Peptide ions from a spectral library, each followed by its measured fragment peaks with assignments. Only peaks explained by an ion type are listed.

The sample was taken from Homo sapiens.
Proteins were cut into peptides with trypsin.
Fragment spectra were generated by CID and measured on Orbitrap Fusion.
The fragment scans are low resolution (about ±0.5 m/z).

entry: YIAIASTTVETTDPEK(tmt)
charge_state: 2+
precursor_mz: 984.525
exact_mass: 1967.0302
masses: [574.39, 602.35, 603.28, 717.41, 902.43, 919.40, 1048.44, 1049.39, 1050.50, 1129.47, 1147.66, 1148.66, 1366.64]
heights: [38, 100, 37, 59, 28, 44, 54, 76, 44, 20, 25, 22, 32]
assignment: ["y8++", "y3+", "y3+ 13C", "y4+", "b9-H2O+ or y6-NH3+", "y6+", "y7+", "b10+", "b10+ 13C", "y8-H2O+", "y8+", "y8+ 13C", "b13+"]
Certainty: high, 99%